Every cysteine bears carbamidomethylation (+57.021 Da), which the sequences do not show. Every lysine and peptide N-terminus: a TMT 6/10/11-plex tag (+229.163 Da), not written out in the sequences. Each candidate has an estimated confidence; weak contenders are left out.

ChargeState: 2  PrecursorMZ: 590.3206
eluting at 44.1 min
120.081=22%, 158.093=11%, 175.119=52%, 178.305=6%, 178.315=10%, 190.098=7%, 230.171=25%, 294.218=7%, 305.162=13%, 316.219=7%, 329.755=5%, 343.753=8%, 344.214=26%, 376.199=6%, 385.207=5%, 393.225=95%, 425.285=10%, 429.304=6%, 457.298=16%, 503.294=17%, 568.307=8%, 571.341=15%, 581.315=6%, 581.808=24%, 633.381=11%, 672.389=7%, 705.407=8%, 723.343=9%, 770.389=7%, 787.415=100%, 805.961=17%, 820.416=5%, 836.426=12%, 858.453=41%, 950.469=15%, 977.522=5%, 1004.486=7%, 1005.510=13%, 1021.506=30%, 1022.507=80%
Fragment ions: 787.42 (b5), 393.23 (y3), 175.12 (y1), 858.45 (b6), 344.21 (b1), 230.17 (whole tag), 581.81 (precursor-NH3^2+), 120.08 (F immonium), 457.30 (b2), 571.34 (b3), 305.16 (y2-NH3), 836.43 (y7), 158.09 (y1-NH3), 723.34 (y6), 672.39 (b4), 770.39 (b5-NH3), 316.22 (a1), 376.20 (y3-NH3), 581.32 (precursor-H2O^2+), 429.30 (a2)
Peptide call: NLNTDAFR
Confidence: secure, 99%
Mods: only the fixed ones
Calculated monoisotopic mass: 1178.6247 Da
Precursor error: +1.7 ppm
Share of listed intensity explained: 65%
Backbone bonds with an ion: 7 of 7
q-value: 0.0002
Observed mass: 1178.627 Da

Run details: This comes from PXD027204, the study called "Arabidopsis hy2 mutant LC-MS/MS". The sample was taken from Arabidopsis thaliana. Digestion of the proteins employed trypsin. For these measurements the instrument was Orbitrap Fusion Lumos and fragmentation was done by HCD.